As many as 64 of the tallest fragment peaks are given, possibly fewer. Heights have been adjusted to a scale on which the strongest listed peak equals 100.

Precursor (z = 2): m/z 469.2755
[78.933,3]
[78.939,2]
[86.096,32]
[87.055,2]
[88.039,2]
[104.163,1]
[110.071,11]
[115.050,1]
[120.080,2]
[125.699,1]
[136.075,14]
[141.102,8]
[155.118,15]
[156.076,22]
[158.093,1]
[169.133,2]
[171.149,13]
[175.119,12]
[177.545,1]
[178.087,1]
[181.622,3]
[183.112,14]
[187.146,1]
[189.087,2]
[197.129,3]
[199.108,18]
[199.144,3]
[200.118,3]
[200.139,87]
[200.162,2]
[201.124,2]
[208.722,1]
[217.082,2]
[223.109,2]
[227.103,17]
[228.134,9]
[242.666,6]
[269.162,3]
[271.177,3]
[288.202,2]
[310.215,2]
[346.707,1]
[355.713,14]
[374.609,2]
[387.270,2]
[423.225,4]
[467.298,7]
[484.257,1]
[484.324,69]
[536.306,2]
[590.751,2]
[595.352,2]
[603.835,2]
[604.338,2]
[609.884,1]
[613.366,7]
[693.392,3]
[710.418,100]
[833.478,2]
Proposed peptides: {"NIPEPVIR": "99%"}
Modifications: none
Chemical formula: C42H72N12O12
Theoretical neutral mass: 936.5393 Da
Precursor mass error: -3.0 ppm
Matched intensity: 74%
Backbone bonds with an ion: 6 of 7
Neutral mass: 936.536 Da
Peptide ends: one end was not made by the enzyme
Order not fixed by the main ion series: N1-I2
Assignments:
[78.933,3] "unknown"
[78.939,2] "unknown"
[86.096,32] "Imm-L/I"
[87.055,2] "a_1"
[88.039,2] "unknown"
[104.163,1] "unknown"
[110.071,11] "unknown"
[115.050,1] "unknown"
[120.080,2] "unknown"
[125.699,1] "unknown"
[136.075,14] "unknown"
[141.102,8] "unknown"
[155.118,15] "unknown"
[156.076,22] "unknown"
[158.093,1] "y_1-NH3"
[169.133,2] "PV-CO internal"
[171.149,13] "unknown"
[175.119,12] "y_1"
[177.545,1] "unknown"
[178.087,1] "unknown"
[181.622,3] "unknown"
[183.112,14] "unknown"
[187.146,1] "unknown"
[189.087,2] "unknown"
[197.129,3] "PV internal"
[199.108,18] "PE-CO internal"
[199.144,3] "unknown"
[200.118,3] "unknown"
[200.139,87] "a_2"
[200.162,2] "unknown"
[201.124,2] "unknown"
[208.722,1] "unknown"
[217.082,2] "unknown"
[223.109,2] "unknown"
[227.103,17] "PE internal"
[228.134,9] "b_2"
[242.666,6] "y_4++"
[269.162,3] "unknown"
[271.177,3] "y_2-NH3"
[288.202,2] "y_2"
[310.215,2] "PVI internal"
[346.707,1] "y_6-H2O++"
[355.713,14] "y_6++"
[374.609,2] "unknown"
[387.270,2] "y_3"
[423.225,4] "PEPV internal"
[467.298,7] "y_4-NH3"
[484.257,1] "unknown"
[484.324,69] "y_4"
[536.306,2] "PEPVI internal"
[590.751,2] "unknown"
[595.352,2] "y_5-H2O"
[603.835,2] "unknown"
[604.338,2] "unknown"
[609.884,1] "unknown"
[613.366,7] "y_5"
[693.392,3] "y_6-NH3"
[710.418,100] "y_6"
[833.478,2] "unknown"

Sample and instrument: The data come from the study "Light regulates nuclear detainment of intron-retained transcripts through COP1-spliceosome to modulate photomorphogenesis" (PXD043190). Sample source (organism): Arabidopsis thaliana. The sample: genotype: DCS2 overexpression (YFP tag); treatment: immunoprecipitation bait DCS2 (YFP tag). The digesting enzyme was trypsin. The instrument was Orbitrap Fusion, and the fragmentation method was HCD.